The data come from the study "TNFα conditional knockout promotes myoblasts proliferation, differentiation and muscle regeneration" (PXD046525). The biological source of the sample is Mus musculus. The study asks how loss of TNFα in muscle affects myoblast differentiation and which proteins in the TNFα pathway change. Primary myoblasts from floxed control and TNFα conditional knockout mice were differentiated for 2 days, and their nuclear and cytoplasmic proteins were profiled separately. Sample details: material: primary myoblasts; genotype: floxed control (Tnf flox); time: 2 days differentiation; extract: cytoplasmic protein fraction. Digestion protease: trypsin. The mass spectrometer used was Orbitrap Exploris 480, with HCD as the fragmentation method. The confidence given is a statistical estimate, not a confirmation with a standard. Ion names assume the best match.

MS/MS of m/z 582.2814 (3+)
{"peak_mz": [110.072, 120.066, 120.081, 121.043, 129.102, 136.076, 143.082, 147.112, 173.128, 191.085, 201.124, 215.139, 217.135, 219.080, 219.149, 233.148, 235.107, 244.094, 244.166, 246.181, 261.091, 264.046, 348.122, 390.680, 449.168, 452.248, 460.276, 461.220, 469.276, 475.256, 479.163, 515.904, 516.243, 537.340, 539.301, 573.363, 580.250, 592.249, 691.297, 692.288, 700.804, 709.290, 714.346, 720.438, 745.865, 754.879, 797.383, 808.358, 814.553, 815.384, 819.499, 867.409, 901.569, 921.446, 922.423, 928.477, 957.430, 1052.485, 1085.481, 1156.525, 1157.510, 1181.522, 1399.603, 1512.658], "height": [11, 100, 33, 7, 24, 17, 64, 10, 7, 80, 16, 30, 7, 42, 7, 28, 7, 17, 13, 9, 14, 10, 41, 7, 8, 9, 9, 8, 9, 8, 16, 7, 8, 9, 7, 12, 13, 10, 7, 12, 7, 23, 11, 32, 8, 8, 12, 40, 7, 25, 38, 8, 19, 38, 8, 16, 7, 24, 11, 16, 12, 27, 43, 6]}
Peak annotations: 120.07 -> y1 +T, 233.15 -> y2 +L, 219.08 -> b2 +SM, 348.12 -> b3 +E, 479.16 -> b4 +M, 592.25 -> b5 +L, 957.43 -> b8 +VEH, 1085.48 -> b9 +Q, 1156.53 -> b10 +A, 1399.60 -> b12 +QD, 1512.66 -> b13 +I, 215.14 -> y2-H2O, 754.88 -> y13-H2O++, 691.30 -> b12-H2O++, 191.09 -> a2, 110.07 -> imm(H)
Best candidate: SMEMLVEHQAQDILT
Posterior probability: 0.99
Modifications: none; Monoisotopic mass: 1743.8172 Da; Precursor error: +3.0 ppm; Bonds covered: 10 of 14; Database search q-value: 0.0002; Protein: 26S proteasome non-ATPase regulatory subunit 13 (Psmd13, Q9WVJ2); Organism: Mus musculus; Precursor neutral mass: 1743.822 Da